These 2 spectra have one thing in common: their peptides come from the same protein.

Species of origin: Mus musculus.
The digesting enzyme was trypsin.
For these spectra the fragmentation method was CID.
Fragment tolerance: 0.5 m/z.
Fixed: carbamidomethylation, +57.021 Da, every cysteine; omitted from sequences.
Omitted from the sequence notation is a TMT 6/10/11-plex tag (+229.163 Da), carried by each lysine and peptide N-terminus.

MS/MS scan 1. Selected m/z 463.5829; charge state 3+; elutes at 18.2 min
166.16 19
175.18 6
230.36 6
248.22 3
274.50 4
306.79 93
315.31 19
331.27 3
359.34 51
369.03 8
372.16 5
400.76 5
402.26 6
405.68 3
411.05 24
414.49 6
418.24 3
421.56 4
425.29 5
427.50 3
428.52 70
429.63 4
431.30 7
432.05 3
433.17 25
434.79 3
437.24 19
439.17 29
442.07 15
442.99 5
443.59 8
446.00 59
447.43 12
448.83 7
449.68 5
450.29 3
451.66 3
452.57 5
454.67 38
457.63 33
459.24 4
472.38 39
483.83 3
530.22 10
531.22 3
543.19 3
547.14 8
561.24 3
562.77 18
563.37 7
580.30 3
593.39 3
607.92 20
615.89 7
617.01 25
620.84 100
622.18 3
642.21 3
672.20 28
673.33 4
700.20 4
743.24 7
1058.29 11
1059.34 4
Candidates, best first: {"SEPEAVSERR": 0.99}
What each peak is: 166.16 is y2++, 315.31 is y8+++ or y5-NH3++, 359.34 is y6++, 372.16 is b5++, 421.56 is b6++, 442.07 is y3-H2O, 442.99 is y3-H2O 13C, 446.00 is b2, 457.63 is p-H2O+++, 472.38 is y8++, 530.22 is b8++ or y4-NH3, 543.19 is b3, 547.14 is y4, 607.92 is b9++, 672.20 is b4, 673.33 is b4 13C, 743.24 is b5, 1058.29 is b8, 1059.34 is b8 13C

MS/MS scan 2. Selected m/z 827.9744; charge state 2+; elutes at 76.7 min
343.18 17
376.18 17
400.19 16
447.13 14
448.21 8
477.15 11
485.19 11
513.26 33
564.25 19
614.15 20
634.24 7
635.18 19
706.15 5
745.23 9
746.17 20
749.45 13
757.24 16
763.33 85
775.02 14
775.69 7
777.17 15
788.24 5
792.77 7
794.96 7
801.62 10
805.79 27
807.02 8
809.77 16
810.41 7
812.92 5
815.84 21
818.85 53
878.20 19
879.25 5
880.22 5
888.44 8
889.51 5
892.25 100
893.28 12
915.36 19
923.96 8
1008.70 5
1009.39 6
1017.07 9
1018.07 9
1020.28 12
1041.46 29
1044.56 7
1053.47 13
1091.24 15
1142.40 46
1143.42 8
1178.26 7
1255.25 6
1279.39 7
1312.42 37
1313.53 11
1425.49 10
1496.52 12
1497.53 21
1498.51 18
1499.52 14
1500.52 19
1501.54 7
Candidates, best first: {"LGITYDQASTK": 0.99}
What each peak is: 343.18 is b1, 376.18 is y1, 400.19 is b2, 477.15 is y2, 485.19 is a3, 513.26 is b3, 564.25 is y3, 614.15 is b4, 635.18 is y4, 745.23 is y5-H2O, 746.17 is y5-NH3, 763.33 is y5, 777.17 is b5, 818.85 is p-H2O++, 878.20 is y6, 879.25 is y6 13C, 892.25 is b6, 893.28 is b6 13C, 1020.28 is b7, 1041.46 is y7, 1091.24 is b8, 1142.40 is y8, 1143.42 is y8 13C, 1178.26 is b9, 1279.39 is b10, 1312.42 is y10, 1313.53 is y10 13C

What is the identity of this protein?
Microtubule-associated protein 2 (Map2, P20357).